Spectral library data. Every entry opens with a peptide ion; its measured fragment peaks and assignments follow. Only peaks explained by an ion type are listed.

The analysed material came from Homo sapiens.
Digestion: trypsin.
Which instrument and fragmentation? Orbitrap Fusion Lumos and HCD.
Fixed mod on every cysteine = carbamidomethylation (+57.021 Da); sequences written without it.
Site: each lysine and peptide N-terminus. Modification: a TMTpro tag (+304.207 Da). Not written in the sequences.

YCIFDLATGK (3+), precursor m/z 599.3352
120.081;28 = immonium F
136.076;18 = immonium Y
305.214;11 = cleaved tag
331.712;6 = y4-H2O^2+
451.320;100 = y1
468.278;14 = b1
508.342;36 = y2
609.390;31 = y3
628.309;37 = b2
662.417;8 = y4-H2O
680.427;12 = y4
713.400;5 = a3
741.393;34 = b3
1003.488;58 = b5
Confidence in the match: near certain, 99%